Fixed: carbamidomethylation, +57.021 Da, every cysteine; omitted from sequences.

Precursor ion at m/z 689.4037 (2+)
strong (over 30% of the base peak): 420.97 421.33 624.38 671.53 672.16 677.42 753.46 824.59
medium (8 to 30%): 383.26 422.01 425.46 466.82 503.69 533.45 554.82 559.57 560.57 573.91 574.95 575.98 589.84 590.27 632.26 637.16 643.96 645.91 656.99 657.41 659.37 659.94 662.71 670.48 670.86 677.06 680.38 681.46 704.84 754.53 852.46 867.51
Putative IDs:
1. AQLQLAEIKHAR (very strong, 99%)
Modifications: none; Calculated monoisotopic mass: 1376.7888 Da; Precursor mass error: +2.9 ppm; Cleavages seen: 7 of 11; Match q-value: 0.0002; Precursor neutral mass: 1376.793 Da; Order not fixed by the main ion series: A1-Q2, Q4-L5, H10-R12
Marked peaks:
383.26  y(3)+
624.38  y(5)+
753.46  y(6)+
824.59  y(7)+
533.45  y(9)++
589.84  y(10)++
867.51  b(8)+
680.38  prec-H2O++

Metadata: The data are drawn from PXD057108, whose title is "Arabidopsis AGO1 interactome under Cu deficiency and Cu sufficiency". Sample source (organism): Arabidopsis thaliana. Experimental condition: strain: Col-0; material: seedlings; time: 12 days growth; extract: Strep-Tactin affinity purification of TST-AGO1 complexes. Protease used: trypsin. Data were collected with CID fragmentation on Orbitrap Fusion. Fragment masses are of low resolution, good to about 0.5 m/z.